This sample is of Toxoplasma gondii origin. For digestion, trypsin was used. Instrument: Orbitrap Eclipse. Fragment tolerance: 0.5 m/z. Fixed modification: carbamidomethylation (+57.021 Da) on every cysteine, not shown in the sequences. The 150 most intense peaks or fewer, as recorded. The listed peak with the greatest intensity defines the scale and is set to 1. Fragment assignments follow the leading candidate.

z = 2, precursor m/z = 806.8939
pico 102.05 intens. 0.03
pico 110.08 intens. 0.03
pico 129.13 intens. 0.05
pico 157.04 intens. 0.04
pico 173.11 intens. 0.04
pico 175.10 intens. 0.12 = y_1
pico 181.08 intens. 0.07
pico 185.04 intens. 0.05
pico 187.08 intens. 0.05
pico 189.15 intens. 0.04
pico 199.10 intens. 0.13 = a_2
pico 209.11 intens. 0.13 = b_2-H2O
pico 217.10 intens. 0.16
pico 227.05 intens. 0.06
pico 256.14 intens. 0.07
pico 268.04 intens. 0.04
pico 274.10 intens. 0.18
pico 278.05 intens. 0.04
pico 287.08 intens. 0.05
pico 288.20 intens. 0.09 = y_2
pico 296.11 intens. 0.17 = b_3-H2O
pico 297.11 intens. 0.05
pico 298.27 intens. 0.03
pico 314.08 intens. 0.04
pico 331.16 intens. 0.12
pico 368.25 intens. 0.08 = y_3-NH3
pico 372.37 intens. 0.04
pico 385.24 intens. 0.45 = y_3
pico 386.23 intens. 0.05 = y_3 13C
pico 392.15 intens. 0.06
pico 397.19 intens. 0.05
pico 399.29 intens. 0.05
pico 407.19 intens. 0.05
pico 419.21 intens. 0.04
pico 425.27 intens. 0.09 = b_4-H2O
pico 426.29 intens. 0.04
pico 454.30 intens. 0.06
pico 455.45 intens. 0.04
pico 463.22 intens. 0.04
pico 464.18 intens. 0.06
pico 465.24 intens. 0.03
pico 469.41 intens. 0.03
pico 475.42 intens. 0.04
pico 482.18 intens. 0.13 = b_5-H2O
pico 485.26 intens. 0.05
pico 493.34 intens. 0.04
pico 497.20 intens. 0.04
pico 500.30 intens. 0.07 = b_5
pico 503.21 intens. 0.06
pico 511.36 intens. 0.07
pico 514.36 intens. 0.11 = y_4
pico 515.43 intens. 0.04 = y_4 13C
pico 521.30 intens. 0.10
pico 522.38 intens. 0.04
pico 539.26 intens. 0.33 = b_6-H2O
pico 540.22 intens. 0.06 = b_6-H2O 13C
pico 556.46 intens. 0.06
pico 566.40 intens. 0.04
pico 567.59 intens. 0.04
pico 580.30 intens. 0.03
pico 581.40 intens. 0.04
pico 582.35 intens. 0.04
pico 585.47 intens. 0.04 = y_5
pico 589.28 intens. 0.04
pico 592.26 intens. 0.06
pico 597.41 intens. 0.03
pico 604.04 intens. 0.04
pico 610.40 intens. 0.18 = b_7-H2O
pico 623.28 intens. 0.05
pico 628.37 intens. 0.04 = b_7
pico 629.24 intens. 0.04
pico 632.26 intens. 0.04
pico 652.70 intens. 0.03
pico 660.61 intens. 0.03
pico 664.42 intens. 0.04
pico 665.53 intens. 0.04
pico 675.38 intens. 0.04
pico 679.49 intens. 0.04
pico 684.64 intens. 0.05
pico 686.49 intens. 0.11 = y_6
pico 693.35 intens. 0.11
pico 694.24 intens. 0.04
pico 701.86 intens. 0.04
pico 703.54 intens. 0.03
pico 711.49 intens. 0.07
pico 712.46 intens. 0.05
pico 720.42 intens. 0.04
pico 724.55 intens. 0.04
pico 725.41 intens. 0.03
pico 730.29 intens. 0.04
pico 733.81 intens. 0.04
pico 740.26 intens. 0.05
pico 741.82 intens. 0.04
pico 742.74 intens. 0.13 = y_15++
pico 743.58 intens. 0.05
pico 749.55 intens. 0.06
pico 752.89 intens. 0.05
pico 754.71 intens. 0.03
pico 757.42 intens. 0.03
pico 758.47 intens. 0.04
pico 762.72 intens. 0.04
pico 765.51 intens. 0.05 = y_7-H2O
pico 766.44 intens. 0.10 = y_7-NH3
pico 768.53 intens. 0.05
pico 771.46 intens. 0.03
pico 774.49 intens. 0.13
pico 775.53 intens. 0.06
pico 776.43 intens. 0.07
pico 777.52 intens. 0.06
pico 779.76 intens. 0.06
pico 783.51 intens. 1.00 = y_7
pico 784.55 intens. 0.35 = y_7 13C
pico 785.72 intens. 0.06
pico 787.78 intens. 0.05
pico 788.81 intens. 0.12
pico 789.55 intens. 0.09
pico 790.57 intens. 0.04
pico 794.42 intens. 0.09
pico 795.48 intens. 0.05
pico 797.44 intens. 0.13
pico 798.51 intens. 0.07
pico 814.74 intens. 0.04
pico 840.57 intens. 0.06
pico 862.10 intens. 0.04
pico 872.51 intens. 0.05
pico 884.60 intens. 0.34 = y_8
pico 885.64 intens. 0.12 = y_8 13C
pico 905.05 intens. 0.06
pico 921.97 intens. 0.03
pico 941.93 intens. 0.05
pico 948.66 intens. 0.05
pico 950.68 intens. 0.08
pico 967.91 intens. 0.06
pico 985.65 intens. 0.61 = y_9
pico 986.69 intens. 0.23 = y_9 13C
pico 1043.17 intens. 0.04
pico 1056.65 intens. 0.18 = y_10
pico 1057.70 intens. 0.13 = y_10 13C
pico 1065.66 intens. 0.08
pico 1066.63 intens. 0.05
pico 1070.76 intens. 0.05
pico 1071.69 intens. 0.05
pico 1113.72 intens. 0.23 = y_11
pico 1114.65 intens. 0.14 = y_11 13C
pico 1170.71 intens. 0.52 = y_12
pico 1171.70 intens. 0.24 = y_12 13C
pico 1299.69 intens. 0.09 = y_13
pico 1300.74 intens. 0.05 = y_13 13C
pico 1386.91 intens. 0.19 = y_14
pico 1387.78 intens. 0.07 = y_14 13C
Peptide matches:
1. EPSEGGATTPTAEPLR [high, 99%]
Modifications: none
Matched intensity: 55%
Bonds covered: 15 of 15
Source protein: Proteophosphoglycan ppg4, related (TGME49_224540, S8F0G0)
Location: 2497-2512
Organism: Toxoplasma gondii
Measured neutral mass: 1611.773 Da
Order not shown by the fragments: none